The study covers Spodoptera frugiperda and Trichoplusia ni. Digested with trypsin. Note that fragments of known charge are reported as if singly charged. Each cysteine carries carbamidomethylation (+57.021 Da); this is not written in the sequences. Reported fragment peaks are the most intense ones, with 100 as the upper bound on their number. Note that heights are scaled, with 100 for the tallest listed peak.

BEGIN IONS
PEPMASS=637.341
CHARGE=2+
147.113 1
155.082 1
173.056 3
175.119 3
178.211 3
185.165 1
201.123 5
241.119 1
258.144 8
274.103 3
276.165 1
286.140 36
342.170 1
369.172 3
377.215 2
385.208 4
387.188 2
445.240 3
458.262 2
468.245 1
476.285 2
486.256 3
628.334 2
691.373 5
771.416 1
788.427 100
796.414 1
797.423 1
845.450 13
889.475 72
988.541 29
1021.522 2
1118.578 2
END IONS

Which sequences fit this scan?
{"DGLVTPSQVTTR": 0.99}

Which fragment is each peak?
{"788.427": "y7", "889.475": "y8", "286.140": "b3", "988.541": "y9", "258.144": "a3", "201.123": "int(VT)", "691.373": "y6", "385.208": "b4", "173.056": "b2", "486.256": "b5", "445.240": "y8++", "175.119": "y1", "458.262": "a5", "377.215": "y3", "628.334": "parent-H2O++", "476.285": "y4", "468.245": "b5-H2O", "276.165": "y2"}

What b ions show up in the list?
b2, b3, b4 and b5.

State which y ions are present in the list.
y1, y2, y3, y4, y6, y7, y8 and y9.

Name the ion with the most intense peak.
m/z 788.427 is y7: the last 7 residues (PSQVTTR), charge 1+.

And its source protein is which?
Dynamin-like GTPase OPA1, mitochondrial (LOC113505491, A0A7E5WU03, Trichoplusia ni), residues 530 to 541.